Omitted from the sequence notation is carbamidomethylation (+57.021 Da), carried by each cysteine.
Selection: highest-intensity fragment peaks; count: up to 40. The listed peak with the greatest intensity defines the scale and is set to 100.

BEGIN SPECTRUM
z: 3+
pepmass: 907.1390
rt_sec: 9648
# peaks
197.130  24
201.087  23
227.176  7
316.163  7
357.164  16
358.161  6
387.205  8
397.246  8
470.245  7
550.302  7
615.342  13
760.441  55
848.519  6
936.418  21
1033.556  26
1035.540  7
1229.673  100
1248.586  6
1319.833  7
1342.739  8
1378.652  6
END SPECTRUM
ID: ILCTFGDELQAELPVCLPIFLDR
Match confidence: 0.90
PTMs: only the fixed ones
Calculated monoisotopic mass: 2718.3761 Da
Mass error: +7.0 ppm
Matched intensity: 82%
Protein match: Cullin-associated NEDD8-dissociated protein 1 (NEMVEDRAFT_v1g128552, A7SR99)
Protein positions: 598-620
Organism: Nematostella vectensis
Specificity: one end was not made by the enzyme
Annotation: 550.302 is y_4, 760.441 is y_6, 1033.556 is y_8, 1229.673 is y_10, 615.342 is y_10^2, 227.176 is b_2, 387.205 is b_3, 936.418 is b_8, 1248.586 is b_11, 470.245 is b_4-H2O, 197.130 is internal-PV, 201.087 is internal-AE, 358.161 is internal-DEL

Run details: Origin (species): Nematostella vectensis. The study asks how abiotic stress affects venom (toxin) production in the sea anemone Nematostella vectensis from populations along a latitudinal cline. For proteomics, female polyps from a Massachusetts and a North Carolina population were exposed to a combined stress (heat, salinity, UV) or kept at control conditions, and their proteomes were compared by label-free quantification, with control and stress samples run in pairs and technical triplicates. The sample: material: whole polyps (3 females pooled); strain: North Carolina population; treatment: control (20 °C, normal conditions). The proteins underwent trypsin digestion. Instrument = Q Exactive; fragmentation = HCD.